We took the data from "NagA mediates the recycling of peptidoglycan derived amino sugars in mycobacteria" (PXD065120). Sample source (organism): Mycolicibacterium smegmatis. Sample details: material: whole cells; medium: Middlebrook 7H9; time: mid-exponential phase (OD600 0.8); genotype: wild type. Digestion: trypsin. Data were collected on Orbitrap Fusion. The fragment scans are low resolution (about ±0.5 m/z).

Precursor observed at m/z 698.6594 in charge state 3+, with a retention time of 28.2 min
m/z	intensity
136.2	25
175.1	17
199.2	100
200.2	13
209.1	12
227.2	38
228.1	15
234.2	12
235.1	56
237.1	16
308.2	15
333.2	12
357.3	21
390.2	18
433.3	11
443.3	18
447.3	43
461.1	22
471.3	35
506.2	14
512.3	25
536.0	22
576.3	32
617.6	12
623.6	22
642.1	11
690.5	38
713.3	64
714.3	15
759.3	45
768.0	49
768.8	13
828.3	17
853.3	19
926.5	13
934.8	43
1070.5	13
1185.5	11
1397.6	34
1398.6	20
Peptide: LIYAVHPDDNGADHENSAR, high
Chemical formula: C88H132N28O32; Monoisotopic mass: 2092.9562 Da; Precursor mass error: +0.1 ppm; Bond coverage: 12 of 18; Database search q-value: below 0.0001; From protein: Universal stress protein family protein (MSMEG_5245, A0R2V3); Observed mass: 2092.956 Da
Marked peaks: 199.2 a(2) | 713.3 y(6) | 768.0 y(14)++ | 934.8 y(17)++ | 447.3 y(4) | 227.2 b(2) | 690.5 y(13)-H2O++ | 1397.6 y(13) | 576.3 y(5) | 512.3 y(14)+++ | 136.2 immonium Y | 536.0 y(10)++ | 623.6 y(17)+++ | 357.3 y(6)++ | 1398.6 y(13) 13C | 853.3 y(16)++ | 390.2 b(3) | 443.3 b(4)-H2O | 175.1 y(1) | 828.3 y(7) | 714.3 y(6) 13C | 1070.5 y(10) | 333.2 y(3) | 209.1 b(2)-H2O | 1185.5 y(11) | 433.3 a(4)